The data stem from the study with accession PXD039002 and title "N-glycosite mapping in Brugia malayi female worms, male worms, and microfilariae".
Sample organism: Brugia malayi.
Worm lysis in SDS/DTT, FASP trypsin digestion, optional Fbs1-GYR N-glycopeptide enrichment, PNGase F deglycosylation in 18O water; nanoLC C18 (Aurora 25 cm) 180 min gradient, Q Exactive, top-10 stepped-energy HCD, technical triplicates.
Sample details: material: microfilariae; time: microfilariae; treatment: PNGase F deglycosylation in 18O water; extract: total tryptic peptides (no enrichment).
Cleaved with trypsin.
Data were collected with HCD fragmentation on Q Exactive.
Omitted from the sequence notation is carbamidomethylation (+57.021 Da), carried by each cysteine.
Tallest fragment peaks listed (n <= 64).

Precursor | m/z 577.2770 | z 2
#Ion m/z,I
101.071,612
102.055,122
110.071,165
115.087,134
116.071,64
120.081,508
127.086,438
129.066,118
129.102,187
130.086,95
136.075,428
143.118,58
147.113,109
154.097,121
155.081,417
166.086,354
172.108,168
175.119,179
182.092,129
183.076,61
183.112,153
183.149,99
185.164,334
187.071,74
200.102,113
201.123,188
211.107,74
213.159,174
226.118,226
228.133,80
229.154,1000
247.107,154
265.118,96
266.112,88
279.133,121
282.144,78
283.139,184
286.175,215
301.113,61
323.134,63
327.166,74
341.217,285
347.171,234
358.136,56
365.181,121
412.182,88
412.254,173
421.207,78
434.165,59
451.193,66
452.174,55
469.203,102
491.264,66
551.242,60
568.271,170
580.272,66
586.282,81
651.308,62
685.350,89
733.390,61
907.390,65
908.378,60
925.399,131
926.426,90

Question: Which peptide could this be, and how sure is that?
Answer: GPQGEVGDQGPL [0.99]

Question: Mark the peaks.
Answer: 229.154 -> y2; 286.175 -> y3; 586.282 -> y6; 685.350 -> y7; 155.081 -> b2; 283.139 -> b3; 469.203 -> b5; 568.271 -> b6; 925.399 -> b10; 266.112 -> b3-17; 323.134 -> b4-17; 451.193 -> b5-18; 452.174 -> b5-17; 551.242 -> b6-17; 907.390 -> b10-18; 908.378 -> b10-17; 127.086 -> a2; 301.113 -> internal-GDQ; 358.136 -> internal-GDQG; 412.182 -> internal-PQGE; 101.071 -> Imm-Q; 102.055 -> Imm-E

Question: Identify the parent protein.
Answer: Bm10491 (Bm10491, A0A0J9YC92), residues 81 to 92.

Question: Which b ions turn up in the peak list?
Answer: b2, b3, b5, b6 and b10.

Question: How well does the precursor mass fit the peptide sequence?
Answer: The calculated m/z is 577.2778, so the error is -1.4 ppm.

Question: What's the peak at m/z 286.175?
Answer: It is y3 at m/z 286.175: the last 3 residues (GPL), charge 1+.